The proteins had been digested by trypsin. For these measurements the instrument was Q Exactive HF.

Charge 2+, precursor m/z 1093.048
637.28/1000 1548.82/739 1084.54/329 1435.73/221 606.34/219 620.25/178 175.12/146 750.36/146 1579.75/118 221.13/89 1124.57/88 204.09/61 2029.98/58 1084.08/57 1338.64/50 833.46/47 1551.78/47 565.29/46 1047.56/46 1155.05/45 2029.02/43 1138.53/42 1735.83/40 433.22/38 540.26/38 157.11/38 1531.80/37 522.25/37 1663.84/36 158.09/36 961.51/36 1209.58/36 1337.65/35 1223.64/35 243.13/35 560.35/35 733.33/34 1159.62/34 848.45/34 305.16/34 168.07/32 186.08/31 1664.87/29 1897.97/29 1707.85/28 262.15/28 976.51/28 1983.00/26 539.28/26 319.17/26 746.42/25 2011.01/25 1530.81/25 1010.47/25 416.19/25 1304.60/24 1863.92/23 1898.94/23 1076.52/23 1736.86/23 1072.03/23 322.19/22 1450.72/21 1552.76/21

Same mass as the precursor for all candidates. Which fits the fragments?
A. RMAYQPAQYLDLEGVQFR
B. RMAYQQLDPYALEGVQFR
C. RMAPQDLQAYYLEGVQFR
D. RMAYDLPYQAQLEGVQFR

Choose D, RMAYDLPYQAQLEGVQFR.

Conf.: 99%
Fragment ions:
- 157.11: y1-H2O
- 158.09: y1-NH3
- 175.12: y1
- 305.16: y2-NH3
- 322.19: y2
- 433.22: y3-NH3
- 522.25: b4
- 606.34: y5
- 620.25: b5-NH3
- 637.28: b5
- 733.33: b6-NH3
- 750.36: b6
- 848.45: y7
- 976.51: y8
- 1010.47: b8
- 1047.56: y9
- 1084.54: precursor-NH3^2
- 1138.53: b9
- 1209.58: b10
- 1337.65: b11
- 1338.64: b11 M+1
- 1435.73: y12
- 1450.72: b12
- 1530.81: y13-H2O
- 1531.80: y13-NH3
- 1548.82: y13
- 1579.75: b13
- 1663.84: y14
- 1707.85: a15
- 1735.83: b15
- 1863.92: b16
- 1897.97: y16
- 2011.01: b17
- 2029.02: y17